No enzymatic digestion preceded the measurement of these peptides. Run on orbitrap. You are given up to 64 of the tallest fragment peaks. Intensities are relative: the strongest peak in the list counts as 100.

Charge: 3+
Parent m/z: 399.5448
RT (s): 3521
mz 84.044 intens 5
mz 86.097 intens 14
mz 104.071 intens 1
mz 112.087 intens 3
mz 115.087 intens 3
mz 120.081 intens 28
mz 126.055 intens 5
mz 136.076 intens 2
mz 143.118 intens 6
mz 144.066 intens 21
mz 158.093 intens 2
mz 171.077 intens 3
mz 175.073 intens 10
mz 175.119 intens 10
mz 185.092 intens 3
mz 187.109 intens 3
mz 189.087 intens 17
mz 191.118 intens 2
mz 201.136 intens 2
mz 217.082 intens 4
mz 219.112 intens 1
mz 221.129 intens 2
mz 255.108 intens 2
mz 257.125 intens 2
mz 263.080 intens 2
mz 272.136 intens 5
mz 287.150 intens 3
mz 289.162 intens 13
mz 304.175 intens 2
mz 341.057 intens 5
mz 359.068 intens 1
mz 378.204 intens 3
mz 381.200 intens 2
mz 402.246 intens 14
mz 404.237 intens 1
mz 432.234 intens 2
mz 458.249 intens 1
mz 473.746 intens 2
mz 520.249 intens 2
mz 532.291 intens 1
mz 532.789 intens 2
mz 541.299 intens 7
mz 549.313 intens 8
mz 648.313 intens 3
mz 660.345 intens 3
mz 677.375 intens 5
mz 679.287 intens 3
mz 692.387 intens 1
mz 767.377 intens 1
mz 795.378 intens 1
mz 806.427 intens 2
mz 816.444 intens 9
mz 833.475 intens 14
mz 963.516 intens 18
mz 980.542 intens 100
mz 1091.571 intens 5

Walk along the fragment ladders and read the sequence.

The neutral mass calculated from the precursor m/z 399.5448 and charge 3+ is 1195.613 Da.

y ladder from the C-terminus, baseline water + proton = 19.018:
y1 175.119: +156.101 = R
y2 289.162: +114.043 = N
y3 402.246: +113.084 = L/I
y4 549.313: +147.067 = F
y5 677.375: +128.062 = Q
y6 833.475: +156.100 = R
y7 980.542: +147.067 = F
Subtract the last y ion from the whole peptide (MH+): 216.08 = a gap consistent with C + L/I, or D + T, or E + S

Reading the b ions from the N-terminus, with a proton (1.007) as the start:
b2 217.082: +216.075 = a gap consistent with C + L/I, or D + T, or E + S
b4 520.249: +303.167 = a gap consistent with F + R
b5 648.313: +128.064 = Q
b6 795.378: +147.065 = F
Last b -> MH+ - H2O (whole peptide): 383.23 = a gap, not read here

So far the sequence reads (216.075 Da)FRQFLNR, with masses in place of the unread parts. L is written for L/I.

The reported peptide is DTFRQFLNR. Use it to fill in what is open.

216.075 Da is DT, whose residues add up to 216.075.
Its calculated mass is 1195.610 Da, and the precursor gives 1195.613.

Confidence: confident, 99%
Annotation:
y7 980.542
F immonium 120.081
y7-NH3 963.516
a2 189.087
y3 402.246
y6 833.475
L/I immonium 86.097
y2 289.162
y1 175.119
y6-NH3 816.444
y4 549.313
y8 2+ 541.299
y5 677.375
y2-NH3 272.136
Q-NH3 immonium 84.044
b2 217.082
y5-NH3 660.345
R-NH3 immonium 112.087
b5 648.313
int FR 304.175
int FRQ 432.234
b4 520.249
y8-NH3 2+ 532.789
y1-NH3 158.093
y4-NH3 532.291
b6 795.378